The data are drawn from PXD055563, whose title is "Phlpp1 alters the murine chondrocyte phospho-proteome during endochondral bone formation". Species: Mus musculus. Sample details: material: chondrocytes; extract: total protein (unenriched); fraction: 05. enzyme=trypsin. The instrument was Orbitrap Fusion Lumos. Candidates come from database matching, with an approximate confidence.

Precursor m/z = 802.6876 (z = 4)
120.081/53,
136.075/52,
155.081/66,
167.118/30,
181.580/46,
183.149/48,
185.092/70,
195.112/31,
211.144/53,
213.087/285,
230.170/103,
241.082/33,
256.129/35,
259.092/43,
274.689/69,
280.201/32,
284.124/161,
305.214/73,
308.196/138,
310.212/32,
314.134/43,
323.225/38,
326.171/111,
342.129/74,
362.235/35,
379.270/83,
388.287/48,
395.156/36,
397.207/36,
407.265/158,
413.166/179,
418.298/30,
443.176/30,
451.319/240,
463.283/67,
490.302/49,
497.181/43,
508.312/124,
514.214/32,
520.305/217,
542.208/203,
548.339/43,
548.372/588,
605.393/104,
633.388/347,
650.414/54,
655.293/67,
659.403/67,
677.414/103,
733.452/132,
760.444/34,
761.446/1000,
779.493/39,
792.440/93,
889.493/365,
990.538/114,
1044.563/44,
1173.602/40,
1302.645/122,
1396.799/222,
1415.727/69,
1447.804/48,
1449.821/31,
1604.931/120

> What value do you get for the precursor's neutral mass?
3206.721 Da; that is (m/z − 1.00728) times 4.

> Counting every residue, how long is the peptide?
It has 25 residues.

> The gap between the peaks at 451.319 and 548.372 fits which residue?
Gap: 97.053 | Match: proline (P) | Residue mass: 97.053

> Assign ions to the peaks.
y1 +K[TMTpro] 451.319
y2 +P 548.372
y2^2 274.689
y3 +E 677.414
y4 +D 792.440
y5 +P 889.493
y6 +T 990.538
y10 1396.799
b1 +[TMTpro]-G 362.235
b2 +T 463.283
b3 +G 520.305
b4 +L 633.388
b5 +Q 761.446
b8 +PGE 1044.563
b9 +E 1173.602
b10 +E 1302.645
b11 +L 1415.727
y3-H2O 659.403
y11-H2O 1449.821
a4 605.393
a5 733.452
int PG 155.081
int PP-CO 167.118
int LP-CO 183.149
int PD-CO 185.092
int PP 195.112
int LP 211.144
int PD 213.087
int EE-H2O 241.082
int EE 259.092
int PGE 284.124
int PPL 308.196
int PLV 310.212
int TPD 314.134
int LPD 326.171
int PDE 342.129
int PDIA 397.207
int PPLV 407.265
int PGEE 413.166
int TPDE 443.176
int PPLVT 508.312
int PGEEE 542.208
int PGEEEL 655.293
cleaved tag 305.214

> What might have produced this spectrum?
- [TMTpro]-GTGLQPGEEELPDIAPPLVTPDEPK[TMTpro], 99%

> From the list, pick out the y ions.
y1, y2, y3, y4, y5, y6 and y10.

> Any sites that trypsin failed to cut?
Missed sites: 0.

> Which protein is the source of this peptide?
Ubiquitin carboxyl-terminal hydrolase 5 (Usp5, P56399), residues 604 to 628.